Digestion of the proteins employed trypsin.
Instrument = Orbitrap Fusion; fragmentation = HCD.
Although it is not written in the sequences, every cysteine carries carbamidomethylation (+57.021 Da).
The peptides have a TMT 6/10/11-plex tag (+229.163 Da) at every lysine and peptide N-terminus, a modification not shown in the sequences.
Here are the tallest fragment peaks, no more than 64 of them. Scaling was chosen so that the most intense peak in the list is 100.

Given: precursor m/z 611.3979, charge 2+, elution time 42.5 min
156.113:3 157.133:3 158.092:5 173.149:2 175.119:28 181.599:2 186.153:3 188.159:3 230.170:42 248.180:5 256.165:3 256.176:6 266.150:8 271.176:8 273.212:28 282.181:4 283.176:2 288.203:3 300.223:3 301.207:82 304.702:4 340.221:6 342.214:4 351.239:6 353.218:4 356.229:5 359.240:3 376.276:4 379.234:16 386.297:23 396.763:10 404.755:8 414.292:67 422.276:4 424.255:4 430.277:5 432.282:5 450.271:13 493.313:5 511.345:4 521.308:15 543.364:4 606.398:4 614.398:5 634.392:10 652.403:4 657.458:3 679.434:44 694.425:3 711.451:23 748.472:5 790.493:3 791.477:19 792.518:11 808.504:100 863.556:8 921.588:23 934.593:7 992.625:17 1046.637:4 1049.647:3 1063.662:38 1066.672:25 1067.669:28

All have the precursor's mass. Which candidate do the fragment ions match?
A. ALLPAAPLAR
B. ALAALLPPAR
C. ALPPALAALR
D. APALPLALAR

C; ALPPALAALR. The counts of b and y ions that match are 8 for A, 6 for B, 18 for C and 9 for D.

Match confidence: very high, 99%
Assignments:
- y(1)-NH3, 158.092
- y(1), 175.119
- tag ion, 230.170
- internal-ALA, 256.165
- internal-PPA, 266.150
- y(2)-NH3, 271.176
- a(1), 273.212
- internal-PAL, 282.181
- y(2), 288.203
- b(1), 301.207
- y(3)-NH3, 342.214
- internal-PALA, 353.218
- y(7)^2, 356.229
- y(3), 359.240
- internal-LPPA, 379.234
- a(2), 386.297
- y(8)^2, 404.755
- b(2), 414.292
- internal-PALAA, 424.255
- y(4), 430.277
- internal-PPALA, 450.271
- b(3), 511.345
- internal-PPALAA, 521.308
- y(5), 543.364
- y(6), 614.398
- b(5), 679.434
- y(7)-NH3, 694.425
- y(7), 711.451
- y(8)-NH3, 791.477
- b(6), 792.518
- y(8), 808.504
- b(7), 863.556
- y(9), 921.588
- b(8), 934.593